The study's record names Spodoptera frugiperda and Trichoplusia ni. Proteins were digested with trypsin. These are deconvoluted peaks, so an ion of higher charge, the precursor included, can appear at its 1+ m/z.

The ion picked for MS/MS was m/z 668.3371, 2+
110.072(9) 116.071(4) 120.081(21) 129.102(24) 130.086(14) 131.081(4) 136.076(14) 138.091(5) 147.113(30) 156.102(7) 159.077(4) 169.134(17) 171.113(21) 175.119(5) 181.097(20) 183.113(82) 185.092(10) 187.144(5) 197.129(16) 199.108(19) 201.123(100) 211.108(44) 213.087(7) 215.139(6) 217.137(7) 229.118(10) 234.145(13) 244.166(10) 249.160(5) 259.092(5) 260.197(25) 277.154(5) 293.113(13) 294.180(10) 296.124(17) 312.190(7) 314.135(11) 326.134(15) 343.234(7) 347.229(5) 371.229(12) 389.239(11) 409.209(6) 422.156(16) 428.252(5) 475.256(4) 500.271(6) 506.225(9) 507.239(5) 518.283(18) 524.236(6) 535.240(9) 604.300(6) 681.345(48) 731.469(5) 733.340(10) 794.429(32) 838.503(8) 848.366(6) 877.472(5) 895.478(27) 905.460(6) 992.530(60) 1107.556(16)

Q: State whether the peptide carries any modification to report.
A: The answer is no.

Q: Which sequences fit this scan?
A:
1) EVDPTLYEELK (0.99)

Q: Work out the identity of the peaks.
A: {"201.123": "a_2", "992.530": "y_8", "681.345": "y_5", "211.108": "b_2-H2O", "794.429": "y_6", "147.113": "y_1", "895.478": "y_7", "260.197": "y_2", "129.102": "y_1-H2O", "171.113": "int. PT-CO", "181.097": "int. PT-H2O", "199.108": "int. PT", "518.283": "y_4", "296.124": "int. DPT-H2O", "197.129": "int. TL-H2O", "1107.556": "y_9", "422.156": "int. YEE", "326.134": "b_3-H2O", "136.076": "imm(Y)", "130.086": "y_1-NH3", "293.113": "int. YE", "371.229": "y_3-H2O", "389.239": "y_3", "314.135": "int. DPT", "229.118": "b_2", "185.092": "int. DP-CO", "294.180": "int. PTL-H2O", "733.340": "int. PTLYEE", "535.240": "int. LYEE", "312.190": "int. PTL", "213.087": "int. DP", "500.271": "y_4-H2O", "215.139": "int. TL", "524.236": "b_5-H2O", "604.300": "int. PTLYE", "259.092": "int. EE", "277.154": "int. LY", "187.144": "int. TL-CO", "877.472": "y_7-H2O", "249.160": "int. LY-CO", "475.256": "int. PTLY"}